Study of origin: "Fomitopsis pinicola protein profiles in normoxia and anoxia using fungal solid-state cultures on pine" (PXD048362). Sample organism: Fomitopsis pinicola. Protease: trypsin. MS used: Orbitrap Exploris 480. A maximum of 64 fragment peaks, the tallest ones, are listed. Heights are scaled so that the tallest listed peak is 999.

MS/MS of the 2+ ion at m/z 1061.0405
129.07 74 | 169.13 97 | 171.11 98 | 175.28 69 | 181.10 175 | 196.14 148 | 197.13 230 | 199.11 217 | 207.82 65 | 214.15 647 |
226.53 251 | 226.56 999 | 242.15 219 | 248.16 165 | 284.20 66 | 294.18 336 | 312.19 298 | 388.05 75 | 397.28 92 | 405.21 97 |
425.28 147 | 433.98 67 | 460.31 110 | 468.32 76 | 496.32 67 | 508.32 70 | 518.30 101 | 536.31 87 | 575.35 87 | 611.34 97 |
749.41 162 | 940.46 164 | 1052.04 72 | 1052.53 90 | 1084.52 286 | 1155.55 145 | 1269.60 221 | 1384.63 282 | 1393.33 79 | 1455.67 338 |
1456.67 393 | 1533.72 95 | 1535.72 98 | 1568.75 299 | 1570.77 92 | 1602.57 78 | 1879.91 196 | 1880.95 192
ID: QIPTILADNAGYDSSDLVTK
Probability correct: 99%
Other possibilities: n/a
Mods: none
Molecular formula: C92H149N23O34
Calculated mass: 2120.0637 Da
Mass error: +1.3 ppm
Cleavages seen: 11 of 19
Fragment annotation:
248.16 y_2
460.31 y_4
575.35 y_5
749.41 y_7
1084.52 y_10
1155.55 y_11
1269.60 y_12
1384.63 y_13
1455.67 y_14
1568.75 y_15
1879.91 y_18
940.46 y_18^2+
242.15 b_2
536.31 b_5-NH3
214.15 a_2
1052.04 precursor-H2O^2+
1052.53 precursor-NH3^2+
129.07 int. AG
171.11 int. PT-CO
181.10 int. PT-H2O
199.11 int. PT
294.18 int. IPT-H2O
312.19 int. IPT
425.28 int. IPTI
611.34 int. PTILAD
1456.67 y_14 iso1